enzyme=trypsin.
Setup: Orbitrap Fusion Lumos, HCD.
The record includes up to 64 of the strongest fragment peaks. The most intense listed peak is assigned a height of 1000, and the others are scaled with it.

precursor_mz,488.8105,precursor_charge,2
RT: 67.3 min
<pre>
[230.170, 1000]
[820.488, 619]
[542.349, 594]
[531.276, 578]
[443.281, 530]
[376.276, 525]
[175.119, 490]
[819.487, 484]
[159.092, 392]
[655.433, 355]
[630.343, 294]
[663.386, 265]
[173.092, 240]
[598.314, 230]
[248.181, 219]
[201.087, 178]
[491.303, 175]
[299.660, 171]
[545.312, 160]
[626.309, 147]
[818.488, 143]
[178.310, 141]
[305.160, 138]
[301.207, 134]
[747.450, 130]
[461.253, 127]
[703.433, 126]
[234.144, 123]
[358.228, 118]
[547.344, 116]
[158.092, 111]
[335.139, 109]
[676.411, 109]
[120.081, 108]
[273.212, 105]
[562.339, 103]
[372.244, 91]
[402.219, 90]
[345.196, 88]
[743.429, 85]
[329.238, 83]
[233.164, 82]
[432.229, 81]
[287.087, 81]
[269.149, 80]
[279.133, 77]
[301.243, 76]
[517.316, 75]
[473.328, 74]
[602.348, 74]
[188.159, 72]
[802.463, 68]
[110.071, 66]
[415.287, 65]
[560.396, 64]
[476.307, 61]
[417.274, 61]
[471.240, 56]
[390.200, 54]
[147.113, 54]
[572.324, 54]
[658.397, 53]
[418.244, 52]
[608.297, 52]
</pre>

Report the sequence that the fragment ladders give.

Precursor m/z 488.8105, charge 2+, neutral mass 975.606 Da.

We read the b series from the N-terminus, starting from a proton (1.007):
b1 301.207: +300.200 = A with the terminal +229.16
b2 372.244: +71.037 = A
b3 443.281: +71.037 = A
b4 542.349: +99.068 = V
b5 655.433: +113.084 = L/I
Mass difference, last b ion to MH+ minus H2O: 303.17 = a gap that fits F + R (order open)

Result: [TMT6plex]-AAAVL[303.17], incomplete where a mass is shown. L is written for L/I.

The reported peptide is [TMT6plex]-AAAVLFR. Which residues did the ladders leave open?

The gap of 303.17 is FR, calculated 303.170.
The whole peptide comes to 975.607 Da, against 975.606 measured.

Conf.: 98%
Assigned peaks: 230.170 -> cleaved tag, 542.349 -> b4, 443.281 -> b3, 175.119 -> y1, 655.433 -> b5, 305.160 -> y2-NH3, 301.207 -> b1, 158.092 -> y1-NH3, 676.411 -> y6, 120.081 -> imm F, 273.212 -> a1, 372.244 -> b2, 517.316 -> y4-NH3, 415.287 -> a3, 418.244 -> y3-NH3